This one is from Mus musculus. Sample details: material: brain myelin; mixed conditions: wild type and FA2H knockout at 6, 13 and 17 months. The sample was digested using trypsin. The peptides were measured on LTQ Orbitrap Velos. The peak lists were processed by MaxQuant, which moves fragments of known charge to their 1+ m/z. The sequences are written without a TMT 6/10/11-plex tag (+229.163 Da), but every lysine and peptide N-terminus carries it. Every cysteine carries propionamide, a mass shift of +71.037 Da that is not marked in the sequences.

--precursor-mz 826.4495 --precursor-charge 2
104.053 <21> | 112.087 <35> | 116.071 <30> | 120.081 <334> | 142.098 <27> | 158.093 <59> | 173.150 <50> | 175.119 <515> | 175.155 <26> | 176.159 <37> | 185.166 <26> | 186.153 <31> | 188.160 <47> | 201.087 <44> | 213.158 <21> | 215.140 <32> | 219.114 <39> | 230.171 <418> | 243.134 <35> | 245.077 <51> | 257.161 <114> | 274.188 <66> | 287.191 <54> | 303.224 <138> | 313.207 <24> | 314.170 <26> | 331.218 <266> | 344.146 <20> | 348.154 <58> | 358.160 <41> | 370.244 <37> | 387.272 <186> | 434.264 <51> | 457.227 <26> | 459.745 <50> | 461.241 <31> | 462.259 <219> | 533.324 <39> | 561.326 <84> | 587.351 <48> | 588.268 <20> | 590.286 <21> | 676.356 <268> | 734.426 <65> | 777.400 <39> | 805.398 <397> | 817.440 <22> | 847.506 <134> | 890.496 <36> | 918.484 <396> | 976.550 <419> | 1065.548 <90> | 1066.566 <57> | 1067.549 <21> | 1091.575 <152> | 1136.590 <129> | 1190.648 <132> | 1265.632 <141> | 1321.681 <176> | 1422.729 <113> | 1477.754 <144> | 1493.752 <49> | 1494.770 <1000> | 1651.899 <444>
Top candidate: TMVDELFAEIVR (very high)
PTMs: only the fixed ones
Calculated mass: 1650.8854 Da
Precursor error: -0.6 ppm
Intensity explained: 76%
Protein match: Ras-related protein Rap-2a (Rap2a, Q80ZJ1)
Residues whose order the peaks leave open: none
Fragment annotation:
104.05  imm(M)
112.09  imm(R-NH3)
120.08  imm(F)
158.09  y1-NH3+
175.12  y1+
185.17  internal IV-CO
201.09  internal AE
213.16  internal IV
215.14  internal EL-CO
219.11  internal FA
230.17  tag ion
243.13  internal EL
245.08  internal DE
257.16  y2-NH3+
274.19  y2+
303.22  a1+
314.17  internal AEI
331.22  b1+
344.15  internal VDE
348.15  internal FAE
358.16  internal DEL
370.24  y3-NH3+
387.27  y3+
434.26  a2+
457.23  internal VDEL
461.24  internal ELFA
462.26  b2+
561.33  b3+
587.35  y5+
676.36  b4+
734.43  y6+
777.40  a5+
805.40  b5+
817.44  parent-H2O++
847.51  y7+
918.48  b6+
976.55  y8+
1065.55  b7+
1091.58  y9+
1136.59  b8+
1190.65  y10+
1265.63  b9+
1321.68  y11+
1651.90  parent+